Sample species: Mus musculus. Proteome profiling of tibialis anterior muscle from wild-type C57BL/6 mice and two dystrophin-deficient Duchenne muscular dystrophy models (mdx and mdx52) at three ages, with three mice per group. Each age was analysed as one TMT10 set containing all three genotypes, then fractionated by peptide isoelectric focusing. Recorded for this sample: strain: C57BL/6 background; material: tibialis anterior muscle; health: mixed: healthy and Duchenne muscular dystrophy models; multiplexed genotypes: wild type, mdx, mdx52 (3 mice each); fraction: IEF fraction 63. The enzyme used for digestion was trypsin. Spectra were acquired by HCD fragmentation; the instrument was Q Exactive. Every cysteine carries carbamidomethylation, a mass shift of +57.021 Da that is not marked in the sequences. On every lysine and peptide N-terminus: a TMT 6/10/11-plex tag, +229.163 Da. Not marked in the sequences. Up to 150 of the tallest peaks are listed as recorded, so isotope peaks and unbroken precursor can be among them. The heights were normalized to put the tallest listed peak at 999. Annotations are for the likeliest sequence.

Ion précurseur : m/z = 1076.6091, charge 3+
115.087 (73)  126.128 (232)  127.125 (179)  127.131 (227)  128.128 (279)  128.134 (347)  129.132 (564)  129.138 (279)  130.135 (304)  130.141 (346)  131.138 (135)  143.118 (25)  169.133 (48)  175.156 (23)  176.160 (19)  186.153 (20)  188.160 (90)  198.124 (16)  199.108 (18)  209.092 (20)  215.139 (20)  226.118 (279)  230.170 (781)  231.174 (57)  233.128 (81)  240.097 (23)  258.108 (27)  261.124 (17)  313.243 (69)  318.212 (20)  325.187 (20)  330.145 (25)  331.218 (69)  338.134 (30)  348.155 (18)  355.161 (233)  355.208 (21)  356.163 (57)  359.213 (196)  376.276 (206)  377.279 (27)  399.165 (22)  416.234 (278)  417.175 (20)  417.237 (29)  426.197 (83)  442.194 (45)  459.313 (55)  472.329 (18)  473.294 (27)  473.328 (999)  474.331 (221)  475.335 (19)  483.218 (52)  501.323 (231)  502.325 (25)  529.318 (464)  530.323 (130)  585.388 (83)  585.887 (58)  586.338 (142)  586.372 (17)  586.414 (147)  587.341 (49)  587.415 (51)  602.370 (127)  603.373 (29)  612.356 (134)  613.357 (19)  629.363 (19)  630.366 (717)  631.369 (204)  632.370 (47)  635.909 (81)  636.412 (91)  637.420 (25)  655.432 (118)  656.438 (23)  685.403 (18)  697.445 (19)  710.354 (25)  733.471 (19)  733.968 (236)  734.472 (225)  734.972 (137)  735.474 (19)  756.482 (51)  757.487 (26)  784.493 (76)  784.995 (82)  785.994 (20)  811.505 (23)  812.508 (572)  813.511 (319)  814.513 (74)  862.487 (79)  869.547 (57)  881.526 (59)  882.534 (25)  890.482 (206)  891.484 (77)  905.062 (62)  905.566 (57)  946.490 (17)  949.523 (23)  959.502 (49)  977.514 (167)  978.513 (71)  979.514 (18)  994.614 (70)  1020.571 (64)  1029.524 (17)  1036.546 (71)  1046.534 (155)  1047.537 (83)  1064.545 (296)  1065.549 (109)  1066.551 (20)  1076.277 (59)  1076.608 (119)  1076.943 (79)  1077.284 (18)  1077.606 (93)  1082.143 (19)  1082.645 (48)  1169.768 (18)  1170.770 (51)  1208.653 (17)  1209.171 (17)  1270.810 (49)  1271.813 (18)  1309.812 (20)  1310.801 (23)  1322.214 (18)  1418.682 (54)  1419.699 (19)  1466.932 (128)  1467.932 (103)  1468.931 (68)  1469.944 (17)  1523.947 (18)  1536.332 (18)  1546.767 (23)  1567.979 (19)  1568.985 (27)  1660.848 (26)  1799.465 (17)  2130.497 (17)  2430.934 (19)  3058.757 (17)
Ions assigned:
126.128,tag reporter
127.125,tag reporter
127.131,tag reporter
128.128,tag reporter
128.134,tag reporter
129.132,tag reporter
129.138,tag reporter
130.135,tag reporter
130.141,tag reporter
131.138,tag reporter
198.124,PQ-CO internal
199.108,TP internal
215.139,LT internal
226.118,PQ internal
230.170,intact tag
231.174,intact tag isotope
233.128,PY-CO internal
240.097,QE-H2O internal
258.108,QE internal
261.124,PY internal
330.145,PYS-H2O internal
331.218,a1+
338.134,YSS internal
348.155,PYS internal
355.161,PQE internal
356.163,PQE internal isotope
359.213,b1+
376.276,y1+
377.279,y1+ isotope
416.234,b2+
417.237,b2+ isotope
426.197,PQEA internal
442.194,SPQE internal
459.313,TK internal
473.328,y2+
474.331,y2+ isotope
475.335,y2+ 2nd isotope
483.218,PQEAG internal
501.323,a3+
502.325,a3+ isotope
529.318,b3+
530.323,b3+ isotope
585.388,y6++
585.887,y6++ isotope
586.414,y3+
587.415,y3+ isotope
602.370,a4+
603.373,a4+ isotope
612.356,b4-H2O+
613.357,b4-H2O+ isotope
630.366,b4+
631.369,b4+ isotope
632.370,b4+ 2nd isotope
635.909,y7++
636.412,y7++ isotope
655.432,PVTK internal
656.438,PVTK internal isotope
685.403,TKPE internal
697.445,y4-H2O+
733.968,y9++
734.472,y9++ isotope
734.972,y9++ 2nd isotope
735.474,y9++ 3rd isotope
784.493,y10++
784.995,y10++ isotope
812.508,y5+
813.511,y5+ isotope
814.513,y5+ 2nd isotope
862.487,a6+
869.547,y12++
881.526,PVTKPE internal
882.534,PVTKPE internal isotope
890.482,b6+
891.484,b6+ isotope
905.062,y13++
905.566,y13++ isotope
949.523,a7+
959.502,b7-H2O+
977.514,b7+
978.513,b7+ isotope
979.514,b7+ 2nd isotope
1036.546,a8+
1046.534,b8-H2O+
1047.537,b8-H2O+ isotope
1064.545,b8+
1065.549,b8+ isotope
1066.551,b8+ 2nd isotope
1076.277,prec+++
1076.608,prec+++ isotope
1076.943,prec+++ 2nd isotope
1077.284,prec+++ 3rd isotope
1082.143,y16++
1082.645,y16++ isotope
1169.768,y6+
1170.770,y6+ isotope
1270.810,y7+
1271.813,y7+ isotope
1466.932,y9+
1467.932,y9+ isotope
1468.931,y9+ 2nd isotope
1469.944,y9+ 3rd isotope
1546.767,b13+
1567.979,y10+
1568.985,y10+ isotope
Ranked matches:
1) EGLTPYSSPQEAGITPVTKPELPK at M+1 | 85%
2) something unlisted | 15%
Mods: only the fixed ones
Formula: C138[13C]12H243N30[15N]3O44
Monoisotopic mass: 3225.8105 Da
Bond coverage: 18 of 23
Protein: SH3 domain-containing protein 19 (Sh3d19, Q91X43)
Taxon: Mus musculus
Observed mass: 3226.805 Da (M+1 peak)
Residues whose order the peaks leave open: P5-Y6, P9-E11, P16-V17, P20-E21